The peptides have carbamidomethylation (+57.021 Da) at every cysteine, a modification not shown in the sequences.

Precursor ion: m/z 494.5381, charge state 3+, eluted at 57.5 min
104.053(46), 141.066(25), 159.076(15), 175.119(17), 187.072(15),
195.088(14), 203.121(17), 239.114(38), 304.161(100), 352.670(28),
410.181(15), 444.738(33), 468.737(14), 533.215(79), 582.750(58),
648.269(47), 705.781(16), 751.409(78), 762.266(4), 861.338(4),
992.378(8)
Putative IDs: {"ADMVMDDERDER": "99%"}
Mods: none
Calculated mass: 1480.5922 Da
Intensity explained: 65%
Backbone bonds with an ion: 8 of 11
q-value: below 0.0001
Organism: Pseudomonas putida
Stretches of unproven order: M5-D6, E8-D10
Peaks accounted for: 304.16 y2, 533.22 y8^2, 582.75 y9^2, 648.27 y10^2, 104.05 imm(M), 352.67 y5^2, 175.12 y1, 705.78 y11^2, 159.08 a2, 410.18 y6^2, 187.07 b2

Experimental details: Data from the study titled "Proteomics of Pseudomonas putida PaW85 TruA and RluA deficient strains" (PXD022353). Species: Pseudomonas putida KT2440. Sample details: strain: PaW85 (KT2440 isogenic); material: whole cells; genotype: wild type; medium: M9 glucose + casamino acids; time: mid-log phase. Proteolytic enzyme: trypsin. For these measurements the instrument was LTQ Orbitrap XL.